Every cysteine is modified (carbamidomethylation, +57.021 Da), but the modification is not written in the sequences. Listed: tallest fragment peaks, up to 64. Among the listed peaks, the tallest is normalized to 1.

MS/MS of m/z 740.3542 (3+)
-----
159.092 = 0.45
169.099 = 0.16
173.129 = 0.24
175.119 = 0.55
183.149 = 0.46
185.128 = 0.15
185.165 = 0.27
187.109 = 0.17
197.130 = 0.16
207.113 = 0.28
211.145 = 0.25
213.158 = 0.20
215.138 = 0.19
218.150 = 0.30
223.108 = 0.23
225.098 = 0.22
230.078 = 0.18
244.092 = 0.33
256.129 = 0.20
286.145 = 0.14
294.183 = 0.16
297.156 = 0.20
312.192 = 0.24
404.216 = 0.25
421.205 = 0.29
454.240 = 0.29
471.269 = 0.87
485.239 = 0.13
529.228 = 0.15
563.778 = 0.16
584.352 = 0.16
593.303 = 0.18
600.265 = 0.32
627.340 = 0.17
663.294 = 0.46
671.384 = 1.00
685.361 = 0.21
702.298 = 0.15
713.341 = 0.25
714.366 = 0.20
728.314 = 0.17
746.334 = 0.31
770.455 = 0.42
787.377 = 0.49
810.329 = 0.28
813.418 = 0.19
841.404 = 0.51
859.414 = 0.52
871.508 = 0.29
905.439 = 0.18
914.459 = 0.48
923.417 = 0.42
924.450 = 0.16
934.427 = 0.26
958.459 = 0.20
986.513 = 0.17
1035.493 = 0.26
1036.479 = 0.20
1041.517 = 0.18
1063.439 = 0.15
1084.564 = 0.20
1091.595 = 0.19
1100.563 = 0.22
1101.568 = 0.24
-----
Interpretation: IMHM[Oxidation]ALQIGDAVIM[Oxidation]GSDGEAK
Confidence: 0.60
Alternative assignments: IM[Oxidation]HMALQIGDAVIM[Oxidation]GSDGEAK (prob. 0.40)
Protein match: PhnB-like domain-containing protein (Rmet_5925, Q1LAP2); Organism: Cupriavidus metallidurans
Annotated peaks for the first candidate: 218.150 -> y2+, 404.216 -> y4+, 421.205 -> b7++, 529.228 -> b4+, 563.778 -> b10++, 600.265 -> b5+, 663.294 -> y7+, 713.341 -> b6+, 746.334 -> y8-CH4SO+, 810.329 -> y8+, 841.404 -> b7+, 859.414 -> y9-CH4SO+, 923.417 -> y9+
Likely co-fragmented peptide: SSVEDSMAWQNDTVSLPAQR (3+, m/z 741.01): 175.119 -> y1+, 471.269 -> y4+, 584.352 -> y5+, 671.384 -> y6+, 770.455 -> y7+, 1100.563 -> y10+

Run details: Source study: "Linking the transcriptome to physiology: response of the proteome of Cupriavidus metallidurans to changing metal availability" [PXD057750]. Sample origin: Cupriavidus metallidurans CH34. Experimental condition: medium: Tris-buffered mineral salt medium with sodium gluconate. Digestion was done with trypsin. Acquired on Orbitrap Exploris 480 with HCD.